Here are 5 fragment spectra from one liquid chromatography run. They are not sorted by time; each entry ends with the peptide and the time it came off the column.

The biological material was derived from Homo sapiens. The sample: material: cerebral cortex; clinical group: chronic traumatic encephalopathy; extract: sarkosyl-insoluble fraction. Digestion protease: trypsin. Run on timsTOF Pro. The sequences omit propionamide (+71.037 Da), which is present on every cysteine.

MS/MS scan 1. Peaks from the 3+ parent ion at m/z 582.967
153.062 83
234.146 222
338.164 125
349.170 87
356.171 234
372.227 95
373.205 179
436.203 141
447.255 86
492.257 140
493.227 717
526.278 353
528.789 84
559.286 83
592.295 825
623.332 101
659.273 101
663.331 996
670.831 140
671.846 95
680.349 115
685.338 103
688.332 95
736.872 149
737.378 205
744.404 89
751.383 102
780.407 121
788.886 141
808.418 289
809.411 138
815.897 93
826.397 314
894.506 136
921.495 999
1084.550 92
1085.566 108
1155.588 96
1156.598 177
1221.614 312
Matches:
1) AVAFHPAGGLYAVGSN[Deamidated]SK: confident
Matched peaks:
153.062 83 ?
234.146 222 y2
338.164 125 ?
349.170 87 y3
356.171 234 int AFH
372.227 95 ?
373.205 179 ?
436.203 141 y4
447.255 86 ?
492.257 140 ?
493.227 717 y5
526.278 353 b5
528.789 84 ?
559.286 83 y17³⁺
592.295 825 y6
623.332 101 b6
659.273 101 ?
663.331 996 y7
670.831 140 y14-H2O²⁺
671.846 95 ?
680.349 115 ?
685.338 103 ?
688.332 95 ?
736.872 149 ?
737.378 205 ?
744.404 89 ?
751.383 102 b8
780.407 121 ?
788.886 141 y16²⁺
808.418 289 b9
809.411 138 ?
815.897 93 ?
826.397 314 y8
894.506 136 ?
921.495 999 b10
1084.550 92 b11
1085.566 108 ?
1155.588 96 b12
1156.598 177 ?
1221.614 312 y13
RT (min): 49.7

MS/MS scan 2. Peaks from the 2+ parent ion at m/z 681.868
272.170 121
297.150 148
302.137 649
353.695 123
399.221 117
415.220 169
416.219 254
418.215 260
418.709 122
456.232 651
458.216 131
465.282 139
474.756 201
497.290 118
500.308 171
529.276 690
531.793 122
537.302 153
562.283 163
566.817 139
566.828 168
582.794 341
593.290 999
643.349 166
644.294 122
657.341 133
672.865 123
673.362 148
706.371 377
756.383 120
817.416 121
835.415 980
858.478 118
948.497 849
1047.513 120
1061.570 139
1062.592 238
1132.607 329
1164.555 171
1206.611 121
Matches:
1) TEALLELHGHSR: confident
Matched peaks:
272.170 121 ?
297.150 148 ?
302.137 649 b3
353.695 123 y6²⁺
399.221 117 ?
415.220 169 b4
416.219 254 ?
418.215 260 y7²⁺
418.709 122 ?
456.232 651 y4
458.216 131 ?
465.282 139 ?
474.756 201 y8²⁺
497.290 118 ?
500.308 171 ?
529.276 690 ?
531.793 122 ?
537.302 153 ?
562.283 163 ?
566.817 139 y10²⁺
566.828 168 ?
582.794 341 ?
593.290 999 y5
643.349 166 ?
644.294 122 ?
657.341 133 b6
672.865 123 p-H2O²⁺
673.362 148 p-H2O²⁺ iso1
706.371 377 y6
756.383 120 ?
817.416 121 y7-H2O
835.415 980 y7
858.478 118 ?
948.497 849 y8
1047.513 120 ?
1061.570 139 y9
1062.592 238 ?
1132.607 329 y10
1164.555 171 ?
1206.611 121 ?
RT (min): 41.6

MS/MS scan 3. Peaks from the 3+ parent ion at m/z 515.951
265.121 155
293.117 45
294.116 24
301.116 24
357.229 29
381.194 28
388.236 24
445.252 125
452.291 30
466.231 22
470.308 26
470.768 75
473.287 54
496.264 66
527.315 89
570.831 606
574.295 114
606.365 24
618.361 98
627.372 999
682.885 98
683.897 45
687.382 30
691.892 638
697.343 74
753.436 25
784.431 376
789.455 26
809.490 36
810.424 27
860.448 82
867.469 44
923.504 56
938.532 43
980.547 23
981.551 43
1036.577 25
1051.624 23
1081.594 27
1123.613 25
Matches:
1) YELSLRPIEGNVR: confident
Matched peaks:
265.121 155 a2
293.117 45 b2
294.116 24 ?
301.116 24 int EGN
357.229 29 int SLR
381.194 28 ?
388.236 24 y3
445.252 125 y4
452.291 30 ?
466.231 22 ?
470.308 26 int LSLR
470.768 75 y8²⁺
473.287 54 ?
496.264 66 ?
527.315 89 y9²⁺
570.831 606 y10²⁺
574.295 114 y5
606.365 24 ?
618.361 98 y11-H2O²⁺
627.372 999 y11²⁺
682.885 98 y12-H2O²⁺
683.897 45 ?
687.382 30 y6
691.892 638 y12²⁺
697.343 74 ?
753.436 25 ?
784.431 376 y7
789.455 26 ?
809.490 36 ?
810.424 27 ?
860.448 82 ?
867.469 44 ?
923.504 56 y8-NH3
938.532 43 ?
980.547 23 ?
981.551 43 ?
1036.577 25 y9-NH3
1051.624 23 ?
1081.594 27 ?
1123.613 25 y10-NH3
RT (min): 54.0

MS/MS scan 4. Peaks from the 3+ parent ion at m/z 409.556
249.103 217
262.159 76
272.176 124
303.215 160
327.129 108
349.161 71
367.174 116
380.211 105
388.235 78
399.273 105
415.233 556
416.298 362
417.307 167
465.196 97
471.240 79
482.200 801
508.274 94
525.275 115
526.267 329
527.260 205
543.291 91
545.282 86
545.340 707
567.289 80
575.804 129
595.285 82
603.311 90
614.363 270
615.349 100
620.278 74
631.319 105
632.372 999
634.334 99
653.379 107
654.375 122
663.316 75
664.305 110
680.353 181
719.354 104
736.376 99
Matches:
1) HQTN[Deamidated]ISELKR: confident
Matched peaks:
249.103 217 ?
262.159 76 ?
272.176 124 ?
303.215 160 y2
327.129 108 ?
349.161 71 b3-H2O
367.174 116 b3
380.211 105 ?
388.235 78 ?
399.273 105 y3-NH3
415.233 556 ?
416.298 362 y3
417.307 167 ?
465.196 97 ?
471.240 79 ?
482.200 801 b4
508.274 94 ?
525.275 115 ?
526.267 329 ?
527.260 205 ?
543.291 91 ?
545.282 86 ?
545.340 707 y4
567.289 80 a5
575.804 129 ?
595.285 82 b5
603.311 90 ?
614.363 270 y5-H2O
615.349 100 y5-NH3
620.278 74 ?
631.319 105 ?
632.372 999 y5
634.334 99 ?
653.379 107 ?
654.375 122 ?
663.316 75 ?
664.305 110 b6-H2O
680.353 181 ?
719.354 104 ?
736.376 99 ?
RT (min): 14.5

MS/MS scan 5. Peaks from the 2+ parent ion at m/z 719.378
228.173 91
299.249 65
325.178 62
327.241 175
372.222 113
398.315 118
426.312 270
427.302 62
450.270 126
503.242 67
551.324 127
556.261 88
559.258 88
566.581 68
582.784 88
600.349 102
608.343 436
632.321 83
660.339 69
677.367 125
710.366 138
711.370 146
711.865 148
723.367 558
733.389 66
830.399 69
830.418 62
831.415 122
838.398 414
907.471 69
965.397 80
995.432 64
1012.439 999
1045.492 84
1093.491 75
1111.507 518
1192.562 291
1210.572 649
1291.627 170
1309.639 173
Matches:
1) KVVVCDN[Deamidated]GTGFVK: confident
Matched peaks:
228.173 91 b2
299.249 65 a3
325.178 62 ?
327.241 175 b3
372.222 113 ?
398.315 118 ?
426.312 270 b4
427.302 62 ?
450.270 126 y4
503.242 67 ?
551.324 127 y5
556.261 88 y10²⁺
559.258 88 ?
566.581 68 ?
582.784 88 ?
600.349 102 b5
608.343 436 y6
632.321 83 ?
660.339 69 ?
677.367 125 ?
710.366 138 p-H2O²⁺
711.370 146 ?
711.865 148 ?
723.367 558 y7
733.389 66 ?
830.399 69 b7
830.418 62 ?
831.415 122 ?
838.398 414 y8
907.471 69 ?
965.397 80 ?
995.432 64 y9-NH3
1012.439 999 y9
1045.492 84 b10
1093.491 75 y10-H2O
1111.507 518 y10
1192.562 291 b11
1210.572 649 y11
1291.627 170 b12
1309.639 173 y12
RT (min): 35.3